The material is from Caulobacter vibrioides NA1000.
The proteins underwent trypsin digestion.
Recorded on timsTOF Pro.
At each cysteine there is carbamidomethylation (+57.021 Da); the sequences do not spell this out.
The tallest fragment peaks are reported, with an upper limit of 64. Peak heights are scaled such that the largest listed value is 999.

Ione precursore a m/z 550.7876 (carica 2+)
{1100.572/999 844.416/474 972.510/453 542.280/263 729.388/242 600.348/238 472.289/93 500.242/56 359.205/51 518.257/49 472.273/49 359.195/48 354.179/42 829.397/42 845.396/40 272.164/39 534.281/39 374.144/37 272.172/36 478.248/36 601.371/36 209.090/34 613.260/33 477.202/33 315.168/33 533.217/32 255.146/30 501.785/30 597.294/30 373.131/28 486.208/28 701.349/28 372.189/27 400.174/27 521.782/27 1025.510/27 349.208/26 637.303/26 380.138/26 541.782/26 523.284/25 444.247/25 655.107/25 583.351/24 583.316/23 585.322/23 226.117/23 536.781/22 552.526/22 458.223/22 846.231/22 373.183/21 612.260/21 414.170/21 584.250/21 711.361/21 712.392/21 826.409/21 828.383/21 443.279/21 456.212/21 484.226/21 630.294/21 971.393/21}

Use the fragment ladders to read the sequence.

In neutral form, the 2+ precursor at m/z 550.7876 has a mass of 1099.561 Da.

y ladder as read from the C-terminus, with water plus a proton (19.018) as the base:
y2 272.172: +253.154 = a gap (could be P + R, in either order)
y3 359.205: +87.033 = S
y4 472.289: +113.084 = L/I
y5 600.348: +128.059 = Q
y6 729.388: +129.040 = E
y7 844.416: +115.028 = D
y8 972.510: +128.094 = K
From the final y ion to the whole peptide (MH+): 128.06 = a gap (could be Q, or A + G, in either order)

b series | from N-terminus | start H+ (1.007):
b? 372.189: +371.182 = a gap (residues unknown)
b? 829.397: +457.208 = a gap (residues unknown)
Remainder from the last b ion to MH+ minus water: 253.16 = a gap (could be P + R, in either order)

Reading, N- to C-terminus: {128.06}KDEQLS{253.154} (unresolved stretches are given as masses). L = Leu or Ile.

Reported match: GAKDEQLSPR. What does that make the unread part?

128.06 Da is GA, whose residues add up to 128.059.
253.154 Da is PR, whose residues add up to 253.154.
The peptide's calculated mass is 1099.562 Da.

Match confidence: very strong
Matched peaks: parent = 1100.572 | y7 = 844.416 | y8 = 972.510 | parent-NH3^2 = 542.280 | y6 = 729.388 | y5 = 600.348 | y4 = 472.289 | y3 = 359.205 | b4-H2O = 354.179 | b8 = 829.397 | y2 = 272.172 | y8-NH3^2 = 478.248 | internal AKD = 315.168 | y2-NH3 = 255.146 | b4 = 372.189 | parent-H2O^2 = 541.782 | y5-NH3 = 583.316 | internal EQLS = 458.223 | b6-NH3 = 612.260 | y7-H2O = 826.409